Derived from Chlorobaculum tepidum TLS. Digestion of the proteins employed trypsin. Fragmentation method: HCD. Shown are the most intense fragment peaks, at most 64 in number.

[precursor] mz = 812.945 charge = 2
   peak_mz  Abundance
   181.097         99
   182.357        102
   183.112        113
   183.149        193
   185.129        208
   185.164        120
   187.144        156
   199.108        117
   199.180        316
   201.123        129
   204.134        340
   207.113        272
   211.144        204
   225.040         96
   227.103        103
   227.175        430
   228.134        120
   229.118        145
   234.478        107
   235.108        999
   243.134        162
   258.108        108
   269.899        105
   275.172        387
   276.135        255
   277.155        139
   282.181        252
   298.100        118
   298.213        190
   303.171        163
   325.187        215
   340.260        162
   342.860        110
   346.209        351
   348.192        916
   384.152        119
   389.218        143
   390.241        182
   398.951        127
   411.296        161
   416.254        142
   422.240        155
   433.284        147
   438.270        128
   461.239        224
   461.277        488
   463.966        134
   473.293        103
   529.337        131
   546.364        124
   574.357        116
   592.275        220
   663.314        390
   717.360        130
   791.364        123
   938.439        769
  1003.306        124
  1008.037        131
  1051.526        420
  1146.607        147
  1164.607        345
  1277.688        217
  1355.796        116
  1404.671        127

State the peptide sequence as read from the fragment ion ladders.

Precursor m/z 812.945 at 2+ works out to 1623.875 Da neutral mass.

y-ion series, C-terminus onward, starting at 19.018 (water plus a proton):
y2 204.134: +185.116 = a gap that fits G + K (order open)
y3 275.172: +71.038 = A
y4 346.209: +71.037 = A
y5 461.239: +115.030 = D
y6 592.275: +131.036 = M
y7 663.314: +71.039 = A
y8 791.364: +128.050 = Q
y9 938.439: +147.075 = F
y10 1051.526: +113.087 = L/I
y11 1164.607: +113.081 = L/I
y12 1277.688: +113.081 = L/I
Intact peptide (MH+) less the final y ion: 347.19 = an open gap

Beginning at a proton (1.007), read the b ions from the N-terminus:
b2 235.108: +234.101 = a gap that fits A + Y, or F + S, or H + P (order open)
b3 348.192: +113.084 = L/I
b4 461.277: +113.085 = L/I
b5 574.357: +113.080 = L/I

Together the steps give [gap 234.101]LLLLFQAMDAA[gap 185.116], with each open stretch written as its mass. L is written for L/I.

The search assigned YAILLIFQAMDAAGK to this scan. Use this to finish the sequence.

234.101 Da is YA, whose residues add up to 234.100.
185.116 Da is GK, whose residues add up to 185.116.
Peptide mass: 1623.869 Da (calculated).

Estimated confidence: firm
Fragment annotation: 235.108 is b2, 348.192 is b3, 938.439 is y9, 461.277 is b4, 227.175 is int IL, 1051.526 is y10, 663.314 is y7, 275.172 is y3, 346.209 is y4, 1164.607 is y11, 204.134 is y2, 199.180 is int IL-CO, 207.113 is a2, 276.135 is int FQ, 461.239 is y5, 592.275 is y6, 1277.688 is y12, 185.129 is int AI, 298.213 is int AIL, 340.260 is int ILL, 411.296 is int AILL, 1146.607 is y11-H2O, 433.284 is a4, 389.218 is int IFQ, 546.364 is a5, 791.364 is y8, 574.357 is b5, 258.108 is int DAA